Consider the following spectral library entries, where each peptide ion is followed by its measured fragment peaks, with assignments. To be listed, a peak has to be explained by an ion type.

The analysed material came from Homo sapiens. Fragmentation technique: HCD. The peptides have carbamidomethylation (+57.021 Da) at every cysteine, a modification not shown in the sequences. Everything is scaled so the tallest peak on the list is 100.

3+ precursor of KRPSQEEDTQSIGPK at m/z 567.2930
129.103, 45.9 y1-H2O;
147.113, 14.3 y1;
226.155, 14.5 y2-H2O;
244.166, 27.6 y2;
268.176, 52.8 b2-NH3;
285.204, 30.5 b2;
290.665, 26.6 b5-NH3²⁺;
301.187, 92.4 y3;
355.186, 51.7 b6-NH3²⁺;
363.698, 27.4 b6²⁺;
414.272, 25.6 y4;
419.708, 37.1 b7-NH3²⁺;
428.219, 40.1 b7²⁺;
477.220, 34.3 b8-NH3²⁺;
485.735, 29.9 b8²⁺;
501.304, 65.7 y5;
527.247, 12.4 b9-H2O²⁺;
561.292, 57.7 precursor-H2O³⁺;
580.325, 11.5 b5-NH3;
597.344, 29.7 b5;
612.335, 31.7 y6-NH3;
629.361, 64.2 y6;
699.830, 10.5 y13-NH3²⁺;
726.388, 29.4 b6;
730.412, 91.5 y7;
786.379, 26.4 y14²⁺;
845.439, 100.0 y8;
974.481, 46.9 y9;
1103.520, 13.4 y10
Certainty: 99%

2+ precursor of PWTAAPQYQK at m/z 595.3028
129.102, 8.6 y1-H2O;
136.076, 10.2 Imm-Y;
147.112, 8.3 y1;
159.091, 26.3 Imm-W;
226.118, 19.1 PQ internal;
256.144, 77.7 a2;
258.145, 7.5 y2-NH3;
260.139, 21.3 WT-CO internal;
275.171, 8.3 y2;
284.138, 74.9 b2;
288.133, 28.6 WT internal;
292.129, 8.5 QY internal;
367.179, 8.3 b3-H2O;
385.184, 17.1 b3;
389.180, 11.1 PQY internal;
438.234, 24.0 y3;
456.223, 10.1 b4;
527.260, 11.9 b5;
538.265, 21.2 y9-NH3²⁺;
586.296, 10.7 precursor-H2O²⁺;
663.344, 100.0 y5;
734.382, 35.5 y6;
805.421, 30.5 y7;
906.466, 95.3 y8;
1092.548, 23.5 y9
Certainty: 99%

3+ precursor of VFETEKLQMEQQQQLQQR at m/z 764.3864
175.119, 35.0 y1;
219.149, 100.0 a2;
240.134, 11.4 EK-H2O internal;
242.149, 9.4 LQ internal;
247.144, 46.5 b2;
249.123, 4.3 FE-CO internal;
257.124, 15.1 QQ internal;
258.145, 3.9 EK internal;
261.089, 4.3 ME internal;
277.118, 10.7 FE internal;
286.150, 9.4 y2-NH3;
303.177, 27.5 y2;
414.210, 7.9 y3-NH3;
431.236, 51.5 y3;
472.279, 3.9 TEKL internal;
544.320, 46.5 y4;
672.378, 49.9 y5;
783.408, 16.4 y6-NH3;
800.438, 50.9 y6;
829.444, 4.0 b7-H2O;
847.454, 11.4 b7;
911.468, 13.0 y7-NH3;
928.495, 37.9 y7;
958.490, 7.4 y15²⁺;
975.509, 10.0 b8;
1014.497, 10.1 y16-NH3²⁺;
1039.530, 14.6 y8-NH3;
1056.557, 26.9 y8;
1168.567, 4.3 y9-NH3;
1185.601, 19.7 y9;
1299.609, 4.8 y10-NH3;
1316.629, 20.5 y10;
1427.675, 9.4 y11-NH3;
1444.700, 16.4 y11;
1557.773, 12.1 y12
Certainty: 99%

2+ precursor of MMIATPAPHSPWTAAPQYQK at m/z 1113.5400
136.075, 3.7 Imm-Y;
226.118, 16.5 PQ internal;
235.092, 15.6 a2;
235.118, 17.4 PH internal;
258.143, 5.0 y2-NH3;
263.087, 36.4 b2;
275.169, 8.5 y2;
286.175, 5.0 IAT internal;
292.128, 8.2 QY internal;
316.169, 4.3 MIA internal;
322.150, 5.0 PHS internal;
376.172, 22.4 b3;
389.183, 7.6 PQY internal;
403.207, 5.1 PAPH internal;
417.216, 9.7 MIAT internal;
438.236, 21.2 y3;
447.210, 12.9 b4;
517.239, 13.1 PQYQ internal;
530.243, 10.9 b5-H2O;
548.261, 13.0 b5;
663.344, 100.0 y5;
698.336, 4.1 b7-H2O;
734.379, 24.4 y6;
747.356, 4.0 y13-NH3²⁺;
755.876, 25.3 y13²⁺;
805.415, 14.3 y7;
831.410, 5.1 y15-NH3²⁺;
839.919, 44.5 y15²⁺;
890.438, 12.1 y16²⁺;
890.945, 16.4 y16²⁺ iso1;
906.466, 4.9 y8;
925.968, 9.6 y17²⁺;
950.455, 9.5 b9;
1009.494, 4.0 a10;
1037.496, 24.8 b10;
1104.535, 27.0 precursor-H2O²⁺;
1189.597, 45.4 y10;
1276.628, 18.5 y11;
1413.700, 4.5 y12;
1492.697, 10.6 b14;
1493.727, 8.7 y13-NH3;
1510.726, 35.5 y13;
1563.737, 44.5 b15;
1678.828, 50.2 y15;
1779.883, 4.9 y16
Certainty: 99%

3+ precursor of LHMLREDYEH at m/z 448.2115
102.056, 5.0 Imm-E;
110.072, 100.0 Imm-H;
136.076, 5.0 Imm-Y;
138.066, 2.6 y1-H2O;
156.077, 91.4 y1;
223.155, 16.9 a2;
251.150, 47.9 b2;
267.109, 4.8 y2-H2O;
269.107, 5.1 HM internal;
285.119, 3.9 y2;
382.190, 5.3 b3;
410.517, 97.1 y9³⁺;
481.223, 8.6 y7²⁺;
529.757, 3.7 b8²⁺;
537.738, 22.4 y8-H2O²⁺;
546.743, 83.9 y8²⁺;
594.280, 3.8 b9²⁺;
615.272, 28.4 y9²⁺;
961.438, 3.4 y7;
1074.468, 10.6 y8-H2O
Certainty: 98%

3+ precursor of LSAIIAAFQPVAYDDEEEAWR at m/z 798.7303
120.082, 45.0 Imm-F;
136.076, 43.5 Imm-Y;
157.134, 7.8 AI-CO internal;
159.092, 5.2 Imm-W;
169.135, 48.2 PV-CO internal;
175.120, 25.7 y1;
183.114, 5.9 b2-H2O;
185.130, 13.5 AI internal;
197.129, 27.5 PV internal;
201.124, 14.4 b2;
254.151, 37.9 b3-H2O;
268.167, 24.6 PVA internal;
272.161, 38.9 b3;
276.136, 39.4 FQ internal;
347.173, 16.5 AFQ internal;
357.252, 25.4 a4;
361.200, 25.2 y2;
367.237, 12.2 b4-H2O;
369.254, 5.2 AIIA internal;
385.247, 45.3 b4;
418.210, 8.1 AAFQ internal;
432.237, 25.8 y3;
470.336, 6.4 a5;
498.333, 19.1 b5;
546.258, 7.1 PVAYD internal;
561.279, 28.9 y4;
569.367, 7.5 b6;
640.408, 33.3 b7;
690.319, 28.7 y5;
740.328, 31.3 y12²⁺;
787.471, 17.3 b8;
795.347, 22.8 y13-H2O²⁺;
819.366, 38.8 y6;
915.536, 26.1 b9;
934.392, 39.7 y7;
1031.413, 5.3 y8-H2O;
1049.423, 70.9 y8;
1194.470, 6.4 y9-H2O;
1212.490, 73.6 y9;
1283.528, 100.0 y10;
1479.646, 68.3 y12
Certainty: 99%